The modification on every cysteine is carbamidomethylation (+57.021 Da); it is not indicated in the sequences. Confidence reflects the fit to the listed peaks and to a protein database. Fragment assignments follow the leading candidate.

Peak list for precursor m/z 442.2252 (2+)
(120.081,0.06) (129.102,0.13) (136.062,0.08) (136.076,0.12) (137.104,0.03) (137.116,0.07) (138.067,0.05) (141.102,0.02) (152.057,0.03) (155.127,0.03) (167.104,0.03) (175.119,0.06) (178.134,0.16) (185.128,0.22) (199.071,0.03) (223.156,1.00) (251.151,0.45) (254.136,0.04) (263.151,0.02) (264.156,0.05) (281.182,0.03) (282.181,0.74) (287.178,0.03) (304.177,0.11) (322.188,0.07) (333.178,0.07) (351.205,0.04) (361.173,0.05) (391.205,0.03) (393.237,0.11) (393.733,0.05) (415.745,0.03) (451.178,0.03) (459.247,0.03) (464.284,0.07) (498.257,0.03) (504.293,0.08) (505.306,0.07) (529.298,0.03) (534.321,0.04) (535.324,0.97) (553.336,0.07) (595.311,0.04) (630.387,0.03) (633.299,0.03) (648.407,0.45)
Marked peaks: 185.128 y1; 223.156 a2; 251.151 b2; 282.181 y2; 304.177 b3-H2O; 322.188 b3; 351.205 y3-H3PO4; 393.237 parent-H3PO4^2; 393.733 parent-H3PO4^2+i; 464.284 y4-H3PO4; 504.293 b5-H3PO4; 535.324 y5-H3PO4; 633.299 y5; 648.407 y6-H3PO4
Sequence: HLALS(ph)PR(+10)
Confidence: 65%
Next best: HIALS(ph)PR(+10) (confidence 35%)
The sequence fits with Ile and with Leu.
Measured neutral mass: 882.436 Da

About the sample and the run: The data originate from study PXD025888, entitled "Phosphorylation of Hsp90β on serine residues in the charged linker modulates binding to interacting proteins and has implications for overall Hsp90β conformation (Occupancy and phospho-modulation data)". Source species: Homo sapiens. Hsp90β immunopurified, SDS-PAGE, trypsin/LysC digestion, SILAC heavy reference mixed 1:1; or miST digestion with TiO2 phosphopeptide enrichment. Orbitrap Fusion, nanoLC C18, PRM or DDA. Data were collected on Orbitrap Fusion.